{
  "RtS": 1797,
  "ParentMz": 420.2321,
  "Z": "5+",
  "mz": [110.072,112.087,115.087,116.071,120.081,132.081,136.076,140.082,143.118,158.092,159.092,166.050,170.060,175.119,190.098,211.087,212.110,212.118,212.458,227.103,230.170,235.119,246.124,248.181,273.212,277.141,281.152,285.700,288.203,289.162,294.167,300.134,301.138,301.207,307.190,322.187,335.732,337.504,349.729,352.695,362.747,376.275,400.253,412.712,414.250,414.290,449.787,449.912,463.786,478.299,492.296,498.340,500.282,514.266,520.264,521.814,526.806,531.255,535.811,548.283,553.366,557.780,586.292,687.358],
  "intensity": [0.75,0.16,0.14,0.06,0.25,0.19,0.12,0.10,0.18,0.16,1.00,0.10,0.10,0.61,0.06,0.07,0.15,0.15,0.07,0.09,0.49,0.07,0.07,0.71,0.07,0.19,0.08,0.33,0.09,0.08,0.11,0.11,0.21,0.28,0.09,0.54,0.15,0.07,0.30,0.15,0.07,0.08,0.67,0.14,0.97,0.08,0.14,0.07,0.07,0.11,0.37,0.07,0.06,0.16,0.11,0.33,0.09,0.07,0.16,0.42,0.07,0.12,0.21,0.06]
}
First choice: [+229.1629]-ALRQEVGSWHRPEFR
Match confidence: 99%
PTMs: a TMT 6/10/11-plex tag on the N-terminus
Formula: C91[13C]4H146N29[15N]O24
Calculated monoisotopic mass: 2096.1231 Da
Precursor mass error: +0.5 ppm
Share of listed intensity explained: 63%
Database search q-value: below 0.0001
Source protein: Thiamine-phosphate synthase (thiE, Q31PD2)
Residues: 51-65
Species: Synechococcus elongatus
Measured neutral mass: 2096.124 Da
Annotation:
110.072  imm. H
112.087  imm. R-NH3
120.081  imm. F
158.092  y1-NH3
159.092  imm. W
175.119  y1
227.103  internal PE
230.170  cleaved tag
273.212  a1
281.152  y6+++
285.700  b3++
294.167  internal HR
301.207  b1
322.187  y2
349.729  b4++
352.695  y5++
412.712  y6-NH3++
414.250  b5++
414.290  b2
463.786  b6++
492.296  b7++
514.266  y7++
520.264  internal HRPE
526.806  b8-H2O++
531.255  y4-NH3
535.811  b8++
548.283  y4
553.366  b3-NH3
557.780  y8++
586.292  y9++
687.358  y5-NH3

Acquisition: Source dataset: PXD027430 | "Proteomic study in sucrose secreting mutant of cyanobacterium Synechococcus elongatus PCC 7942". The specimen is from Synechococcus elongatus PCC 7942 = FACHB-805. Sample details: strain: PCC 7942. The protease used was trypsin. Mass spectrometer: Q Exactive HF.